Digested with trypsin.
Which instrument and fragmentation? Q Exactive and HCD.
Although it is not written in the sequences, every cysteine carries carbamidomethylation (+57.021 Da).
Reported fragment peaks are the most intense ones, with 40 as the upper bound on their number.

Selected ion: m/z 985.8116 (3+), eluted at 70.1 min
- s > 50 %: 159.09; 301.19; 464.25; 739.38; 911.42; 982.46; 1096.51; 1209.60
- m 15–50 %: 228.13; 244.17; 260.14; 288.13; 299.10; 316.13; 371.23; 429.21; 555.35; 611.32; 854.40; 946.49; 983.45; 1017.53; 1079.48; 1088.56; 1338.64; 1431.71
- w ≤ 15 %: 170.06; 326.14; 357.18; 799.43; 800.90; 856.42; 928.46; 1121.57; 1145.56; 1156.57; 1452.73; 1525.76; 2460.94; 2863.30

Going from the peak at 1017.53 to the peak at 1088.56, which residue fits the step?
Measured gap 71.03 versus residue mass 71.04: a match to alanine (A).

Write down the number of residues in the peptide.
Residue count: 29.

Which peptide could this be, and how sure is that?
LKEALDEFAAGGGATWELNAGDGAFYGPK, 99%

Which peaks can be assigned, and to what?
244.17 → y2
301.19 → y3
464.25 → y4
611.32 → y5
739.38 → y7
854.40 → y8
911.42 → y9
982.46 → y10
1096.51 → y11
1209.60 → y12
1338.64 → y13
371.23 → b3
555.35 → b5
946.49 → b8
1017.53 → b9
1088.56 → b10
1431.71 → b15
1079.48 → y11-NH3
228.13 → int(LN)
260.14 → int(TW-CO)
288.13 → int(TW)
316.13 → int(WE)
357.18 → int(ELN)
159.09 → immonium W

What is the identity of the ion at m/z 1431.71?
m/z 1431.71 is assigned as b15, that is, the first 15 residues (LKEALDEFAAGGGAT), charge 1+.

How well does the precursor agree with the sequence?
Theoretical m/z 985.8102; mass error +1.5 ppm.

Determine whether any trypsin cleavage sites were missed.
Total missed: 1 (after K2).